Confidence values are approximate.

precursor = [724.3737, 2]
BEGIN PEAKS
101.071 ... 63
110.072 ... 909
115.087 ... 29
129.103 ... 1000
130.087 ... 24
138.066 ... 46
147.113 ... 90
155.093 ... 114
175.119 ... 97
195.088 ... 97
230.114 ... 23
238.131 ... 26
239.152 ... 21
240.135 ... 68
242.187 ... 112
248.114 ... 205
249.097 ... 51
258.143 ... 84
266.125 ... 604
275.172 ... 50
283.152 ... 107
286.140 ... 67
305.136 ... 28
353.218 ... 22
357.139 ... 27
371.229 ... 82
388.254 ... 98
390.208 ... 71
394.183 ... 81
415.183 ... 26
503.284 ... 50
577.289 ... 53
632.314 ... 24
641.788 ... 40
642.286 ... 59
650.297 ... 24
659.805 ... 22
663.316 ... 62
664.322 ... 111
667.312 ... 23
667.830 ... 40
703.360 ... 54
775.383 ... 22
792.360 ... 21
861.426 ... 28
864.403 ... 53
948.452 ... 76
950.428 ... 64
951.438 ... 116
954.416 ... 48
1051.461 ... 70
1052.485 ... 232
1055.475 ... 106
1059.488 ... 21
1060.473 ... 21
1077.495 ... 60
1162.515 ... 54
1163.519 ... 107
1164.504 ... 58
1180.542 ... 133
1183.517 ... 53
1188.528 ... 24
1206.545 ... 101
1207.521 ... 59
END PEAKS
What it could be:
* LKEESSAAEDLQK, probability 90%
Formula: C60H102N16O25
Explained intensity: 33%
Bond coverage: 11 of 12
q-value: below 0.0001
Protein match: ELK domain-containing protein (NCU04826, Q7S6K9)
Protein positions: 653-665
Organism: Neurospora crassa
Precursor neutral mass: 1446.733 Da
Fragment ions:
BEGIN PEAKS
101.071 ... 63 <imm(Q)>
110.072 ... 909 <n/a>
115.087 ... 29 <n/a>
129.103 ... 1000 <y1-H2O+>
130.087 ... 24 <y1-NH3+>
138.066 ... 46 <n/a>
147.113 ... 90 <y1+>
155.093 ... 114 <n/a>
175.119 ... 97 <n/a>
195.088 ... 97 <n/a>
230.114 ... 23 <n/a>
238.131 ... 26 <n/a>
239.152 ... 21 <n/a>
240.135 ... 68 <n/a>
242.187 ... 112 <b2+>
248.114 ... 205 <n/a>
249.097 ... 51 <n/a>
258.143 ... 84 <y2-NH3+>
266.125 ... 604 <n/a>
275.172 ... 50 <y2+>
283.152 ... 107 <n/a>
286.140 ... 67 <n/a>
305.136 ... 28 <n/a>
353.218 ... 22 <b3-H2O+>
357.139 ... 27 <n/a>
371.229 ... 82 <b3+>
388.254 ... 98 <y3+>
390.208 ... 71 <n/a>
394.183 ... 81 <n/a>
415.183 ... 26 <n/a>
503.284 ... 50 <y4+>
577.289 ... 53 <n/a>
632.314 ... 24 <y5+>
641.788 ... 40 <n/a>
642.286 ... 59 <n/a>
650.297 ... 24 <n/a>
659.805 ... 22 <n/a>
663.316 ... 62 <n/a>
664.322 ... 111 <n/a>
667.312 ... 23 <n/a>
667.830 ... 40 <y12++>
703.360 ... 54 <y6+>
775.383 ... 22 <n/a>
792.360 ... 21 <n/a>
861.426 ... 28 <y8+>
864.403 ... 53 <n/a>
948.452 ... 76 <y9+>
950.428 ... 64 <n/a>
951.438 ... 116 <n/a>
954.416 ... 48 <n/a>
1051.461 ... 70 <n/a>
1052.485 ... 232 <n/a>
1055.475 ... 106 <n/a>
1059.488 ... 21 <y10-H2O+>
1060.473 ... 21 <b10+>
1077.495 ... 60 <y10+>
1162.515 ... 54 <n/a>
1163.519 ... 107 <n/a>
1164.504 ... 58 <n/a>
1180.542 ... 133 <n/a>
1183.517 ... 53 <n/a>
1188.528 ... 24 <y11-H2O+>
1206.545 ... 101 <y11+>
1207.521 ... 59 <n/a>
END PEAKS

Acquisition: The material is from Neurospora crassa. The sample: strain: FGSC 2489; genotype: wild type; medium: Vogel's salts, pre-grown on 2% sucrose; treatment: D-galacturonic acid + L-rhamnose; dose: 1 mM each; time: 2 minute. Digestion enzyme: trypsin. MS instrument: Q Exactive.